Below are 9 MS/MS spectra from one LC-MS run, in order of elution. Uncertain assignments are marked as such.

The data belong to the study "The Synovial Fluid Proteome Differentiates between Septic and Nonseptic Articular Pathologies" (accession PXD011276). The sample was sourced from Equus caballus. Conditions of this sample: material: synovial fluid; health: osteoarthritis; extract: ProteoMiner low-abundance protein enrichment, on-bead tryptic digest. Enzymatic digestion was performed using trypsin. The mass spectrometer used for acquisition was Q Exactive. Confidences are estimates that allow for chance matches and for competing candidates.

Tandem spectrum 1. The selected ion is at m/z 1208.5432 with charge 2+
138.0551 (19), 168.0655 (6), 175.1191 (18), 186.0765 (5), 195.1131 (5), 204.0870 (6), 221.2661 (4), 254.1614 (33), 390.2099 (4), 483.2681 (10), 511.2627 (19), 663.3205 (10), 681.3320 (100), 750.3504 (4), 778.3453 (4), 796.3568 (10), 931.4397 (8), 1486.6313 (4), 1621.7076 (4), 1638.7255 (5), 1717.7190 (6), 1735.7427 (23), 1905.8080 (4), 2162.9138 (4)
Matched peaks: y1 +R (175.1191) | y3 +SQ (390.2099) | y5 +QY (681.3320) | y6 +N(+0.98) (796.3568) | y17 (1905.8080) | y20 +GAE (2162.9138) | b2 +RP (254.1614) | b5 +GAE (511.2627) | b9 (931.4397) | b17 (1735.7427) | y5-H2O (663.3205) | y6-H2O (778.3453) | b17-H2O (1717.7190) | a5 (483.2681)
Candidate: RPGAEPGHEGSTGHSYN(+0.98)QYSQR
Assignment confidence: 90%

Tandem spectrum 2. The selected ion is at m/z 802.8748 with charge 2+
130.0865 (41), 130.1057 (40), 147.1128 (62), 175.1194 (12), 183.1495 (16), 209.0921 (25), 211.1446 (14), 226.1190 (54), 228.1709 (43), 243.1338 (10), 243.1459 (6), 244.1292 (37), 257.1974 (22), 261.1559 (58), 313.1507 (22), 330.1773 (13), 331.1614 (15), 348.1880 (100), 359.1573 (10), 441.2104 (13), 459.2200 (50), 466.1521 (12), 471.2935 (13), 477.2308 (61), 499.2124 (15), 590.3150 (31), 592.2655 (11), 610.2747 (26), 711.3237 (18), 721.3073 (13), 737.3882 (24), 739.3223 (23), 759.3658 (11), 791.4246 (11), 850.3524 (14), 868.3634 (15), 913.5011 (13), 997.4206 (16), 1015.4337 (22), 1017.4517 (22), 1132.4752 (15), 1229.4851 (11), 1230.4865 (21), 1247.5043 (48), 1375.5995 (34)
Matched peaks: y1 +K (147.1128) | y2 +N (261.1559) | y3 +S (348.1880) | y4 +E (477.2308) | y5 +I (590.3150) | y6 +F (737.3882) | b2 +VK (228.1709) | b4 +KD (471.2935) | b5 +D(+23.96) (610.2747) | b6 +E (739.3223) | b7 +E (868.3634) | b8 +F (1015.4337) | y1-NH3 (130.0865) | y2-H2O (243.1459) | y2-NH3 (244.1292) | y3-H2O (330.1773) | y3-NH3 (331.1614) | y4-H2O (459.2200) | b2-NH3 (211.1446) | b5-H2O (592.2655) | b6-H2O (721.3073) | b7-H2O (850.3524) | b8-H2O (997.4206) | b8-H2O²⁺ (499.2124) | a6 (711.3237) | int(IE) (243.1338) | int(KK) (257.1974)
Candidate: VKKDDEEFIESNK and an aluminium ion in place of three protons (+23.958 Da), position not fixed by the fragments
Assignment confidence: 90%

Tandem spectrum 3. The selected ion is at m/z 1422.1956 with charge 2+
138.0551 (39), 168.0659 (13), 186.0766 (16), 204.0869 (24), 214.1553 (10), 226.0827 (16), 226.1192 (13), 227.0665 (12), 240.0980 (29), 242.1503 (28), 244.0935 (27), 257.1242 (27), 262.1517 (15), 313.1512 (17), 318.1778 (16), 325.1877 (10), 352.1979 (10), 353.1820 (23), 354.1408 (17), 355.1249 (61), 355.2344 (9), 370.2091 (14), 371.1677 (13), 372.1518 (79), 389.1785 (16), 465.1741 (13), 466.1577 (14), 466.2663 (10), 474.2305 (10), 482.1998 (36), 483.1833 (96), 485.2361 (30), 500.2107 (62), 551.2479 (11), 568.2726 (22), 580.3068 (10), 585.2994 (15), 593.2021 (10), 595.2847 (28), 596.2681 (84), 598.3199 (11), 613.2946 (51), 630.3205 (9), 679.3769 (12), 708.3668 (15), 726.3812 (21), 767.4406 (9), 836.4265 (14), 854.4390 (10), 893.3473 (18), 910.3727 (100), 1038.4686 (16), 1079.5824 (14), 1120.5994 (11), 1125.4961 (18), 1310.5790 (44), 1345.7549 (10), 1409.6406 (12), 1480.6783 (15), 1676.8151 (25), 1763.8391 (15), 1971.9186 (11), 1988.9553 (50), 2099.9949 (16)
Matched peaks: y3 +NGK (318.1778) | y5 +YD (596.2681) | y8 +PGC(+57.02) (910.3727) | y9 +K (1038.4686) | y10 +S (1125.4961) | y12 +GQ (1310.5790) | y13 +V (1409.6406) | y14 +A (1480.6783) | y16 +PV (1676.8151) | y17 +S (1763.8391) | y19 +PQ (1988.9553) | b2 +QD (244.0935) | b3 +Q (372.1518) | b4 +Q (500.2107) | b5 +I (613.2946) | b6 +I (726.3812) | b7 +Q (854.4390) | y8-NH3 (893.3473) | y19-NH3 (1971.9186) | y20-NH3 (2099.9949) | b2-H2O (226.0827) | b2-NH3 (227.0665) | b3-H2O (354.1408) | b3-NH3 (355.1249) | b4-H2O (482.1998) | b4-NH3 (483.1833) | b5-H2O (595.2847) | b6-H2O (708.3668) | b7-H2O (836.4265) | a5 (585.2994) | int(QI-CO) (214.1553) | int(QP) (226.1192) | int(QI) (242.1503) | int(QQ) (257.1242) | int(PQS) (313.1512) | int(QII) (355.2344) | int(QQI) (370.2091) | int(DQQI) (485.2361) | int(PQSPVA) (580.3068) | int(PGC(+57.02)YD) (593.2021)
Candidate: QDQQIIQPQSPVAVGQSKPGC(+57.02)YDNGK at M+1
Assignment confidence: 99%

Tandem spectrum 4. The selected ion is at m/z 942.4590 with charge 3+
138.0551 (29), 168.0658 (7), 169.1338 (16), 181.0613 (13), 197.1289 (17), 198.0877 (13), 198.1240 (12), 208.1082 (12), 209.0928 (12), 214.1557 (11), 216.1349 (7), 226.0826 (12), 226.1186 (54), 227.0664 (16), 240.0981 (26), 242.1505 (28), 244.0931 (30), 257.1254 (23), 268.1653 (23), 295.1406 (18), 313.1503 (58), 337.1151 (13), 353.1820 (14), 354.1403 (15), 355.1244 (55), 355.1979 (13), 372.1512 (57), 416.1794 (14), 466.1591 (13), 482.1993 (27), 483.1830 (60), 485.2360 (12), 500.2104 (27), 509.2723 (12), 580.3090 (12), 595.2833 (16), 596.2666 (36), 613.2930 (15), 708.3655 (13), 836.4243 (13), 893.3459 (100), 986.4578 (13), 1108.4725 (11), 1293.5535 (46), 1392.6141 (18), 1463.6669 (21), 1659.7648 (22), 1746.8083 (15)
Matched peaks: y4 (416.1794) | y8 (893.3459) | y10 +SK (1108.4725) | y12 +GQ (1293.5535) | y13 +V (1392.6141) | y14 +A (1463.6669) | y16 +PV (1659.7648) | y17 +S (1746.8083) | y19²⁺ +PQ (986.4578) | b2 +QD (244.0931) | b3 +Q (372.1512) | b4 +Q (500.2104) | b5 +I (613.2930) | b2-H2O (226.0826) | b2-NH3 (227.0664) | b3-H2O (354.1403) | b3-NH3 (355.1244) | b4-H2O (482.1993) | b4-NH3 (483.1830) | b5-H2O (595.2833) | b5-NH3 (596.2666) | b6-H2O (708.3655) | b7-H2O (836.4243) | int(PV-CO) (169.1338) | int(PV) (197.1289) | int(QP-CO) (198.1240) | int(QI-CO) (214.1557) | int(SK) (216.1349) | int(QP) (226.1186) | int(QI) (242.1505) | int(QQ) (257.1254) | int(PVA) (268.1653) | int(PQS-H2O) (295.1406) | int(PQS) (313.1503) | int(SPVA) (355.1979) | int(DQQI) (485.2360) | int(PQSPV) (509.2723) | int(PQSPVA) (580.3090)
Candidate: QDQQIIQPQSPVAVGQSKPGC(+57.02)YDN(-17.03)GK
Assignment confidence: 70%

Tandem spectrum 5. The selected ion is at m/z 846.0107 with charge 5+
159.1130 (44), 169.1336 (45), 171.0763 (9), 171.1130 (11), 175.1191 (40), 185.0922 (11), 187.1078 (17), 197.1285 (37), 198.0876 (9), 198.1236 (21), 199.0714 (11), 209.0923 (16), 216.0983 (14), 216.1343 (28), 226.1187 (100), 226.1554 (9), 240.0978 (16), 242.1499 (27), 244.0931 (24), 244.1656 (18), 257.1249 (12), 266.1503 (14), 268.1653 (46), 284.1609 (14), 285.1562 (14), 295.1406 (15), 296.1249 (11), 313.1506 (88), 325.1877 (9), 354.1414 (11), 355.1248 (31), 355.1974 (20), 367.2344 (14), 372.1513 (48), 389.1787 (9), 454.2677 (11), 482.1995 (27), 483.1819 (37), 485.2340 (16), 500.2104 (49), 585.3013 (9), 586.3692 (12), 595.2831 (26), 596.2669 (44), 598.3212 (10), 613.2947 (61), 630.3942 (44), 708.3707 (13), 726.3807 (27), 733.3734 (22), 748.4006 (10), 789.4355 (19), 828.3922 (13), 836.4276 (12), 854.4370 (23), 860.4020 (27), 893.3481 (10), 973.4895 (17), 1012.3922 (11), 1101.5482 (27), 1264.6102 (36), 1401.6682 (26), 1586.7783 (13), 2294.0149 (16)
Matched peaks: y1 +R (175.1191) | y6 (860.4020) | y7 +I (973.4895) | y8 +Q (1101.5482) | y9 +Y (1264.6102) | y10 +H (1401.6682) | y12 +GK (1586.7783) | y18 (2294.0149) | b2 +QD (244.0931) | b3 +Q (372.1513) | b4 +Q (500.2104) | b5 +I (613.2947) | b6 +I (726.3807) | b7 +Q (854.4370) | b3-H2O (354.1414) | b3-NH3 (355.1248) | b4-H2O (482.1995) | b4-NH3 (483.1819) | b5-H2O (595.2831) | b5-NH3 (596.2669) | b6-H2O (708.3707) | b7-H2O (836.4276) | a2 (216.0983) | a5 (585.3013) | int(PV-CO) (169.1336) | int(VA) (171.1130) | int(SP) (185.0922) | int(PV) (197.1285) | int(QP-CO) (198.1236) | int(SK) (216.1343) | int(QP) (226.1187) | int(KP) (226.1554) | int(QI) (242.1499) | int(QQ) (257.1249) | int(SPV-H2O) (266.1503) | int(PVA) (268.1653) | int(SPV) (284.1609) | int(VGQ) (285.1562) | int(PQS-H2O) (295.1406) | int(PQS) (313.1506) | int(SPVA) (355.1974) | int(PVAV) (367.2344) | int(DQQI) (485.2340)
Candidate: QDQQIIQPQSPVAVGQSKPGC(+57.02)YDN(+0.98)GKHYQINQQWER
Assignment confidence: 80%
Alternatives: QDQQIIQPQSPVAVGQSKPGC(+57.02)YDNGKHYQINQQWER at M+1 [5%]
Deamidation and a 13C precursor both add about 1 Da.

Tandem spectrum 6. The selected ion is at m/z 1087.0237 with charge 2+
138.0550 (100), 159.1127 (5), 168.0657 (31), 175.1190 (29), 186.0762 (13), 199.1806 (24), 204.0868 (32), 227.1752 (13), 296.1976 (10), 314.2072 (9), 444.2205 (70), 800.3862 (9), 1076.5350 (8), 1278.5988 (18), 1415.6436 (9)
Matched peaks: y1 +R (175.1190) | y4 +GPD (444.2205) | y7 +LQN(+0.98) (800.3862) | y9 +IY (1076.5350) | y11 +SD (1278.5988) | y12 +H (1415.6436) | b2 +LI (227.1752) | b3 +S (314.2072) | b3-H2O (296.1976) | a2 (199.1806)
Candidate: LISVDTEHSDIYLQN(+0.98)GPDR
Assignment confidence: 90%

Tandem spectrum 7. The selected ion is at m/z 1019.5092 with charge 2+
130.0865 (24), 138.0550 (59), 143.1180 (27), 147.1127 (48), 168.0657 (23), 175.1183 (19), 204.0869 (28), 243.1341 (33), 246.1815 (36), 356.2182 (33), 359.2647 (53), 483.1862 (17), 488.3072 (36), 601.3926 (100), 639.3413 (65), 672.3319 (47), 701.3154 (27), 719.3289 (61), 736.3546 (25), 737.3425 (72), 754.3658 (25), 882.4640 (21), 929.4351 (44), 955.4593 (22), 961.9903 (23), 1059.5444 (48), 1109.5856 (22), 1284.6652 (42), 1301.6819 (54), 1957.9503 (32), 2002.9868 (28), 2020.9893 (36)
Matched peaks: y1 +K (147.1127) | y2 +V (246.1815) | y3 +L (359.2647) | y4 +E (488.3072) | y5 +L (601.3926) | y6 +D(+37.95) (754.3658) | y7 +K (882.4640) | y9 +LN (1109.5856) | y16²⁺ (961.9903) | b6 (672.3319) | b8 +QE (929.4351) | b11 +LNK (1284.6652) | b12²⁺ +D(+37.95) (719.3289) | y1-NH3 (130.0865) | y6-H2O (736.3546) | y6-NH3 (737.3425) | int(EL) (243.1341) | int(LEL) (356.2182)
Candidate: DTEGLRQELNKDLELVK with a calcium ion in place of two protons (+37.947 Da) (unlocalised)
Assignment confidence: 90%

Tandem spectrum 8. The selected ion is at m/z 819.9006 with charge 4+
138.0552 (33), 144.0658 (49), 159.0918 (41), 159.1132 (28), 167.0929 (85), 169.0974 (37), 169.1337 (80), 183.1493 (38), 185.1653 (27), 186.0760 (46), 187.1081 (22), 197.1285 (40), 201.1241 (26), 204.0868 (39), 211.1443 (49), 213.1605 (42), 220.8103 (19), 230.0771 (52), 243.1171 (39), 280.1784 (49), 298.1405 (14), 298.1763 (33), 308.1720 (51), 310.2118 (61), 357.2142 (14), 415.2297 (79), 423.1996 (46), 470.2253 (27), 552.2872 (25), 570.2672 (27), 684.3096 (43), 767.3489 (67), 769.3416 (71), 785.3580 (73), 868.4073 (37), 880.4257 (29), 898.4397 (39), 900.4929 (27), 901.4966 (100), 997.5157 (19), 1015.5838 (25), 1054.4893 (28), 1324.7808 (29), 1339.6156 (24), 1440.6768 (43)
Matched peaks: y4 (415.2297) | y5 +H (552.2872) | y7 +GC(+57.02) (769.3416) | y8 +V (868.4073) | y9 +W (1054.4893) | y12 +GDL (1339.6156) | y13 +T (1440.6768) | b2 +(+57.02)-HL (308.1720) | b3 +D (423.1996) | b4 +F (570.2672) | b5 +N (684.3096) | b6 +T (785.3580) | b7 +L (898.4397) | b8 +V (997.5157) | y2-NH3 (187.1081) | b6-H2O (767.3489) | b7-H2O (880.4257) | a1 (167.0929) | a2 (280.1784) | int(PV-CO) (169.1337) | int(LV-CO) (185.1653) | int(PV) (197.1285) | int(IS) (201.1241) | int(LV) (213.1605) | int(DN) (230.0771) | int(PVT) (298.1763) | int(PVTGD) (470.2253) | immonium W (159.0918)
Candidate: (+57.02)-HLDFNTLVDNISVDPVTGDLWVGC(+57.02)HPNGK
Assignment confidence: 65%
Alternatives: H(+57.02)LDFNTLVDNISVDPVTGDLWVGC(+57.02)HPNGK [10%]
Localization is not certain.

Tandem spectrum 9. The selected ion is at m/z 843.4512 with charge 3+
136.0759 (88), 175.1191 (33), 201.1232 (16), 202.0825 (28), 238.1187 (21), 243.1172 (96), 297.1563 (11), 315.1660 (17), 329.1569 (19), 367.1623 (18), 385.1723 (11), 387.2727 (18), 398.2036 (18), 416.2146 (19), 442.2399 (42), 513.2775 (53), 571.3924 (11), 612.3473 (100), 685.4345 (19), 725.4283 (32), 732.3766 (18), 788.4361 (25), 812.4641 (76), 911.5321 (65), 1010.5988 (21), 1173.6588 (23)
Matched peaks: y1 +R (175.1191) | y3 +N(-17.03)G (329.1569) | y4 +L (442.2399) | y5 +A (513.2775) | y6 +V (612.3473) | y7 +I (725.4283) | y8 +S (812.4641) | y9 +V (911.5321) | y10 +V (1010.5988) | y11 +Y (1173.6588) | b2 +NS (202.0825) | b3 +I (315.1660) | b4 +T (416.2146) | b3-H2O (297.1563) | b4-H2O (398.2036) | int(SI) (201.1232) | int(PGTE) (385.1723) | immonium Y (136.0759)
Candidate: NSITLTNLNPGTEYVVSIVALN(-17.03)GR
Assignment confidence: 70%